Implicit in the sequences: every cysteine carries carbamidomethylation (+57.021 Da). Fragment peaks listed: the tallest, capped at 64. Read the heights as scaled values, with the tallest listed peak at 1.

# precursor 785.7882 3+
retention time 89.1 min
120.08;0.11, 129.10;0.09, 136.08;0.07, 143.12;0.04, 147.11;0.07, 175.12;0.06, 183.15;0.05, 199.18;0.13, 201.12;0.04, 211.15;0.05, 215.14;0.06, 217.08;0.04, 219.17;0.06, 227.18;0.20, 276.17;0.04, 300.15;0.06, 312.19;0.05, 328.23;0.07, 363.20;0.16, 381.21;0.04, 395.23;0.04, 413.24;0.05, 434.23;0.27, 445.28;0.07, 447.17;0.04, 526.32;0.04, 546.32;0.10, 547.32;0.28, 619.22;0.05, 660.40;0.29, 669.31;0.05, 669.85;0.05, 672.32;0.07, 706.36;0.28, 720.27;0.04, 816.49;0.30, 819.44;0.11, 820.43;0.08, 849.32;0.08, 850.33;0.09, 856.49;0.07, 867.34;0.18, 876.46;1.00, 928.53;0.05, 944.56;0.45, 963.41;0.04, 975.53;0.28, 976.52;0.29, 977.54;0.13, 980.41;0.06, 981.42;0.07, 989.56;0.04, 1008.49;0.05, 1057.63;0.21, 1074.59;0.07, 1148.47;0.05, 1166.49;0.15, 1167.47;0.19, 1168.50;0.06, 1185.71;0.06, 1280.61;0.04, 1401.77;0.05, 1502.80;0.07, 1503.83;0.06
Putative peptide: LLTPITTLTSEQIQK(fo)LLASTR [good, 90%]
Mods: formylation on K15
Calculated mass: 2354.3421 Da
Precursor mass error: +0.3 ppm
Matched intensity: 36%
Bond coverage: 14 of 20
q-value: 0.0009
Source protein: Collagen alpha-3(VI) chain (COL6A3, P12111)
Position in protein: 1404-1424
Precursor neutral mass: 2354.343 Da
Residues whose order the peaks leave open: P4-L8, S10-E11
Fragment matches: 944.56: y8, 816.49: y7, 660.40: y6, 547.32: y5, 434.23: y4, 1057.63: y9, 227.18: b2, 363.20: y3, 199.18: a2, 328.23: b3, 1502.80: y13, 1185.71: y10, 175.12: y1, 312.19: internal-LTP, 1401.77: y12, 526.32: internal-PITTL, 276.17: y2

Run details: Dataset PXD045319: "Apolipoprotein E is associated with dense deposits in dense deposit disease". The material is from Homo sapiens. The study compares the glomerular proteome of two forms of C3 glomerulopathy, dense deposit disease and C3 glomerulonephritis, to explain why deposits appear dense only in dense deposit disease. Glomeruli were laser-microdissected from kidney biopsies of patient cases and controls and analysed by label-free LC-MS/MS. Conditions of this sample: material: laser-microdissected glomeruli (FFPE kidney biopsy). The protein sample was treated with trypsin for digestion.